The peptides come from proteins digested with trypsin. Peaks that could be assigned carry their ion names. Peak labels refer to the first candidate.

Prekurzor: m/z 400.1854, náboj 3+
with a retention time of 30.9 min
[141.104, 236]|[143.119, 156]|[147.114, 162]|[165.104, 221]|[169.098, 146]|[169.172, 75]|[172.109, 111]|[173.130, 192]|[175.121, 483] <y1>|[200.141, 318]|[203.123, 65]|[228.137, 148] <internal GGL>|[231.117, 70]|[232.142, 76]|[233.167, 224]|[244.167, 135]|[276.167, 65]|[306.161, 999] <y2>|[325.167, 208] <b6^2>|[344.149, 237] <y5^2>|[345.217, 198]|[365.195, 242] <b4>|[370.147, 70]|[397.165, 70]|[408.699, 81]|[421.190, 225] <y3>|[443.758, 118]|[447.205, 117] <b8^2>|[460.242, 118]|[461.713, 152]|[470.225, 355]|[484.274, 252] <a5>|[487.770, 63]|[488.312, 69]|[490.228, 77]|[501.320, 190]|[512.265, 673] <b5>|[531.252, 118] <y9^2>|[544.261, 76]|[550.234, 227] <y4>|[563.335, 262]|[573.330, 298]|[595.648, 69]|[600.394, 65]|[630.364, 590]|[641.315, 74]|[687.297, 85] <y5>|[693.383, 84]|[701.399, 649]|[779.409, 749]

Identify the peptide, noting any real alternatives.
HGGLFHEN(deam)MR
Chance of being right: 99%

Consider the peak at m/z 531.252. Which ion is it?
mz=531.252; ion=y9^2; description=the last 9 residues (GGLFHENMR), charge 2+

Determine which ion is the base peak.
The peak at m/z 306.161 belongs to y2, i.e. the last 2 residues (MR), charge 1+.

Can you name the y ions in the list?
y1, y2, y3, y4, y5 and y9.

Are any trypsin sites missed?
Zero missed sites.